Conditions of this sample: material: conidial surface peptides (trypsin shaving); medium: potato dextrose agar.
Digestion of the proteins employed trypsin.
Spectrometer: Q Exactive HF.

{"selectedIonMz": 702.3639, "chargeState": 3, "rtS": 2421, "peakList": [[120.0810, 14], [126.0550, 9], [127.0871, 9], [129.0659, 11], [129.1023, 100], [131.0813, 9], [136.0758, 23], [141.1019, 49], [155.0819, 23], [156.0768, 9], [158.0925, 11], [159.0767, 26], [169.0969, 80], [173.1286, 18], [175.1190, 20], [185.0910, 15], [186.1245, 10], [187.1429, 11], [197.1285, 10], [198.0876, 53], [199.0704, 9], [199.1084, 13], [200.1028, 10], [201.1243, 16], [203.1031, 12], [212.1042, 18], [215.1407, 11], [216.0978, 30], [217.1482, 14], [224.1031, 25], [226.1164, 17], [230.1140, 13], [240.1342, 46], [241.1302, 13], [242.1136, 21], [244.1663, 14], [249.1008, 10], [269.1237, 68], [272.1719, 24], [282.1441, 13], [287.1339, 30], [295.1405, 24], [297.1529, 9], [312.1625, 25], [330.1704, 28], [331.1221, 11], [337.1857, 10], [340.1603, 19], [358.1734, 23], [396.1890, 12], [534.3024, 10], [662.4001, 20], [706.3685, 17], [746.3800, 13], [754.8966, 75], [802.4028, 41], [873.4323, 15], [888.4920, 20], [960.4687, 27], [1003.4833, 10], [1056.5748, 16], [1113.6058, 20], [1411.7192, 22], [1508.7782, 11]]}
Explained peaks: y14^2 (754.8966); b4-18 (269.1237); b3-18 (198.0876); internal-AAP (240.1342); b4 (287.1339); b3 (216.0978); y2 (272.1719); imm. Y (136.0758); b5 (358.1734); y13 (1411.7192); y7 (888.4920); y10 (1113.6058); y5 (662.4001); y1 (175.1190); b5-18 (340.1603); internal-ASA-18 (212.1042); y13^2 (706.3685); internal-GPA (226.1164); y9 (1056.5748); y14-17^2 (746.3800); internal-PPS (282.1441); internal-ASA (230.1140); internal-PPSN (396.1890); y1-17 (158.0925); b2 (129.0659); y14 (1508.7782); internal-PAAP (337.1857); y4 (534.3024); y3^2 (186.1245)
Proposed peptide: GASAAPAAPPSNGPAPEKYVPR (very high)
Modifications: none; Explained intensity: 48%; Backbone bonds with an ion: 14 of 21; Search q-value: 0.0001; Observed mass: 2104.070 Da; Specificity: one end was not made by the enzyme; Order taken from the database: G1-A2, P6-A8, P10-N12, P14-A15, P16-E17